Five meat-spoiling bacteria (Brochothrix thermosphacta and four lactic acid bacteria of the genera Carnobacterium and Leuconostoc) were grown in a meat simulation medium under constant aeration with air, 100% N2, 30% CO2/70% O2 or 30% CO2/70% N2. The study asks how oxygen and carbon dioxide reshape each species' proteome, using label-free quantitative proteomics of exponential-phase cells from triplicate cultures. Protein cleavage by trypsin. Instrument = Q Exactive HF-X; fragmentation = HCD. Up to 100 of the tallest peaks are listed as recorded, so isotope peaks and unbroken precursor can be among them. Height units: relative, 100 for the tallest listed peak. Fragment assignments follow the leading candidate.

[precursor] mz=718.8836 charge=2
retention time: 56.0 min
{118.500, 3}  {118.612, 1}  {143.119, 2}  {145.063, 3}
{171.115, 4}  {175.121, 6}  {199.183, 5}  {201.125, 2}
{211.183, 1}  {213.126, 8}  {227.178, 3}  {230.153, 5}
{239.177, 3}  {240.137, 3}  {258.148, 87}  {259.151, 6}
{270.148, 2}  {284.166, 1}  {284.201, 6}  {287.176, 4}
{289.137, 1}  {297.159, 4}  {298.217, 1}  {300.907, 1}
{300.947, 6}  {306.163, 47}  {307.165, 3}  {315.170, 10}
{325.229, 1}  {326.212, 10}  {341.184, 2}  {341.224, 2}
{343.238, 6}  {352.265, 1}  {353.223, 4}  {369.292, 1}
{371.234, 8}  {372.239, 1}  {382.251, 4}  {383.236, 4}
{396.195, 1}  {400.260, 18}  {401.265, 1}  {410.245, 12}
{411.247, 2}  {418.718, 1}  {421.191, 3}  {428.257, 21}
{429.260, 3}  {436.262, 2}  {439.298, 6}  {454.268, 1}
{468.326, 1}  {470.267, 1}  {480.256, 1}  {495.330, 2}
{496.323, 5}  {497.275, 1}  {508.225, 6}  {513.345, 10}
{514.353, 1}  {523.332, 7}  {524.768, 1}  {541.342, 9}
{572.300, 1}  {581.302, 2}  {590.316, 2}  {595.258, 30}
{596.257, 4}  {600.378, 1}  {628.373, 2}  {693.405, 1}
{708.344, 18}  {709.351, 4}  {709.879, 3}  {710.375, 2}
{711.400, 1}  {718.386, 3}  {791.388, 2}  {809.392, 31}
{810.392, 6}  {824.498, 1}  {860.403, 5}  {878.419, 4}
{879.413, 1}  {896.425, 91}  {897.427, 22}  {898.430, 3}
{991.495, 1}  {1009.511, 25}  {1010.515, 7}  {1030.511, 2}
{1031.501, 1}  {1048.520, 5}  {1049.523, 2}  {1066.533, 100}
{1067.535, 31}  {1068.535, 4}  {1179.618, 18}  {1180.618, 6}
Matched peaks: 175.121 y1, 306.163 y2, 421.191 y3, 508.225 y4, 595.258 y5, 708.344 y6, 809.392 y7, 896.425 y8, 1009.511 y9, 1066.533 y10, 1179.618 y11, 590.316 y11 2+, 145.063 b2, 258.148 b3, 371.234 b4, 428.257 b5, 541.342 b6, 628.373 b7, 289.137 y2-NH3, 791.388 y7-H2O, 396.195 y7-H2O 2+, 878.419 y8-H2O, 991.495 y9-H2O, 1048.520 y10-H2O, 524.768 y10-H2O 2+, 581.302 y11-H2O 2+, 240.137 b3-H2O, 353.223 b4-H2O, 410.245 b5-H2O, 523.332 b6-H2O, 824.498 b9-H2O, 230.153 a3, 343.238 a4, 400.260 a5, 513.345 a6, 600.378 a7, 709.879 precursor-H2O 2+, 143.119 int(GL-CO), 171.115 int(GL), 199.183 int(LL-CO), 201.125 int(LS), 227.178 int(LL), 284.201 int(GLL), 341.224 int(GLLG), 259.151 b3 M+1, 307.165 y2 M+1, 372.239 b4 M+1, 401.265 a5 M+1, 411.247 b5-H2O M+1, 429.260 b5 M+1, 514.353 a6 M+1, 596.257 y5 M+1, 709.351 y6 M+1, 710.375 precursor-H2O 2+ M+1, 810.392 y7 M+1, 897.427 y8 M+1, 898.430 y8 M+2, 1010.515 y9 M+1, 1049.523 y10-H2O M+1, 1067.535 y10 M+1, 1068.535 y10 M+2, 1180.618 y11 M+1
Potential peptides:
#1 SGLLGLSTISSDMR (confidence 50%)
#2 SGLLGISTISSDMR (confidence 50%)